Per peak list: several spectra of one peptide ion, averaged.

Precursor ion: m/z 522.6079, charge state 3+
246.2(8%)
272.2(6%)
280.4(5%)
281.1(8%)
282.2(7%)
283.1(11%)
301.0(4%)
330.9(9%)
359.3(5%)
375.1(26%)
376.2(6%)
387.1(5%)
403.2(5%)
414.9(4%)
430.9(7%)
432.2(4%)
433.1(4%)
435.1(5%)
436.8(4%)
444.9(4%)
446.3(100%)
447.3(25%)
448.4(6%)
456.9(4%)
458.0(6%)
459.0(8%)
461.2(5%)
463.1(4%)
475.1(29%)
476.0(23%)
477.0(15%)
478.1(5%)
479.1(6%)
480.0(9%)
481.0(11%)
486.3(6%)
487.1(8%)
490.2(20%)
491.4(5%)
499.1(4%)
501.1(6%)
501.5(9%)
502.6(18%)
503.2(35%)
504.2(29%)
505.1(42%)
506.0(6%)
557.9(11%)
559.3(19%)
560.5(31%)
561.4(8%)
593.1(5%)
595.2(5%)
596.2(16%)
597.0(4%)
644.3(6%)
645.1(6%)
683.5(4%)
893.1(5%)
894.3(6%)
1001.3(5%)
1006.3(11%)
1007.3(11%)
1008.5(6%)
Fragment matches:
246.2  y2 +VK
446.3  y4 +VT
503.2  y9++
475.1  b4
1006.3  b9
644.3  y6-NH3
560.5  y5 or b10++
447.3  y4 iso1
Rank 1: LTLM[Oxidation]SDDLTNVTVK - near certain
Elemental formula: C66H116N16O25S | Explained intensity: 33% | Bond coverage: 5 of 13 | Protein match: Uncharacterized lipoprotein YedD (yedD, P31063)

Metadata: The sample comes from Escherichia coli. The spectra were recorded with CID fragmentation. Expect fragment mass errors of up to 0.5 m/z.